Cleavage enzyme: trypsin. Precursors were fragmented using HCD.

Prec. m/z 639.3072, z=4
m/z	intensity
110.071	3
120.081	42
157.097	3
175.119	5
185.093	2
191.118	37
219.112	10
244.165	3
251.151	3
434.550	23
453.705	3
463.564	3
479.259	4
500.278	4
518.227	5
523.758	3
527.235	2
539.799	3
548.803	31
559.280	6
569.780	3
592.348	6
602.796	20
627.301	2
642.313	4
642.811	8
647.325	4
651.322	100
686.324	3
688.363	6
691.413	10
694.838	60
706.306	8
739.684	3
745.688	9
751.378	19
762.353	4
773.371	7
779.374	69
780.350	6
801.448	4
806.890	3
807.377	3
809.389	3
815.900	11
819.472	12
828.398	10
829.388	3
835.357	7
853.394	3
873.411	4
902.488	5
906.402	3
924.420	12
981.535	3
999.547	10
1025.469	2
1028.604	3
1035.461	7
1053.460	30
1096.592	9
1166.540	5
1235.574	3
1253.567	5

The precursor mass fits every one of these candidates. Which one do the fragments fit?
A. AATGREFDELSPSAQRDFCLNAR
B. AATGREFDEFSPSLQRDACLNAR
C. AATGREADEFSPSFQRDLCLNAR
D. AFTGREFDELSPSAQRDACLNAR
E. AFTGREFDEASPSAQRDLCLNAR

(D)
Matches among the b and y ions: 2 for A, 5 for B, 2 for C, 24 for D and 12 for E.

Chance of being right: 99%
Peak assignments:
- immonium F, 120.081
- int SP-CO, 157.097
- y1, 175.119
- int SP, 185.093
- a2, 191.118
- b2, 219.112
- y12^3, 434.550
- b8-H2O^2, 453.705
- y13^3, 463.564
- b9-H2O^2, 518.227
- y9^2, 523.758
- b9^2, 527.235
- y10^2, 559.280
- y11^2, 602.796
- b11^2, 627.301
- y12-H2O^2, 642.313
- y12-NH3^2, 642.811
- y6, 647.325
- y12^2, 651.322
- y13-NH3^2, 686.324
- y13^2, 694.838
- y20^3, 745.688
- y14^2, 751.378
- y7, 762.353
- y21^3, 779.374
- y15-H2O^2, 806.890
- y15-NH3^2, 807.377
- b7, 809.389
- y15^2, 815.900
- y22^3, 828.398
- y16^2, 873.411
- b8-H2O, 906.402
- b8, 924.420
- a9, 1025.469
- b9-H2O, 1035.461
- b9, 1053.460
- b10, 1166.540
- b11-H2O, 1235.574
- b11, 1253.567